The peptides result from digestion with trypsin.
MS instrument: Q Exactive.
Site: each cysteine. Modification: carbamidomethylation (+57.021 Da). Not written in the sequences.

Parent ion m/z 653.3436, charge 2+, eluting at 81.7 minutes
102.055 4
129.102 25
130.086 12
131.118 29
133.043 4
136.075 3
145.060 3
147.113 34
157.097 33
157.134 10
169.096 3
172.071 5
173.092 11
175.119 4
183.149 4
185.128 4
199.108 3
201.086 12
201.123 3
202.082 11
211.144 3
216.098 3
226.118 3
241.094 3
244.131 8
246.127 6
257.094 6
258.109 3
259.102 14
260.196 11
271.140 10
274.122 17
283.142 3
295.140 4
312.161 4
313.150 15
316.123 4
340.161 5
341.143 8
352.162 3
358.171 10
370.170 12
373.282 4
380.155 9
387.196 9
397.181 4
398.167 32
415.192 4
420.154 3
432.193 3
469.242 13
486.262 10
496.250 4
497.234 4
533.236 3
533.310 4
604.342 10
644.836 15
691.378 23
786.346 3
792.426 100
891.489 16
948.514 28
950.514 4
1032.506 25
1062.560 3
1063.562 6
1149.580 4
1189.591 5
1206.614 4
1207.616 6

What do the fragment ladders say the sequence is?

Neutral mass 1304.673 Da (precursor m/z 653.3436, 2+).

y ladder, starting at 19.018 for water plus a proton, read from the C-terminus:
y1 147.113: +128.095 = K
y2 260.196: +113.083 = L/I
y3 373.282: +113.086 = L/I
y4 533.310: +160.028 = C(+57.02)
y5 604.342: +71.032 = A
y6 691.378: +87.036 = S
y7 792.426: +101.048 = T
y8 891.489: +99.063 = V
y9 948.514: +57.025 = G
y10 1062.560: +114.046 = N
y11 1149.580: +87.020 = S
y12 1206.614: +57.034 = G
MH+ exceeds the last y ion by 99.07, corresponding to V

Here is the b series, read from the N-terminus and starting from a proton (1.007):
b 157.097: +156.090 = a gap (could be R, or G + V, in either order)
b 244.131: +87.034 = S
b 358.171: +114.040 = N
b 415.192: +57.021 = G

The assignment is VGSNGVTSACLIK, and calculation gives its mass as 1304.676 Da. Note that the steps do not separate L from I.

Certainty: very high, 99%
Annotated peaks:
147.113,y1
260.196,y2
373.282,y3
533.310,y4
604.342,y5
691.378,y6
792.426,y7
891.489,y8
948.514,y9
1062.560,y10
1149.580,y11
1206.614,y12
157.097,b2
244.131,b3
358.171,b4
415.192,b5
130.086,y1-NH3
1189.591,y12-NH3
226.118,b3-H2O
340.161,b4-H2O
341.143,b4-NH3
397.181,b5-H2O
398.167,b5-NH3
496.250,b6-H2O
497.234,b6-NH3
129.102,a2
387.196,a5
644.836,parent-NH3++
145.060,int GS
172.071,int NG
201.123,int VT
202.082,int SN
241.094,int GSN-H2O
246.127,int CL-CO
259.102,int GSN
271.140,int NGV
274.122,int CL
316.123,int GSNG
420.154,int TSAC
432.193,int SACL
133.043,immonium C(cam)
1207.616,y12 13C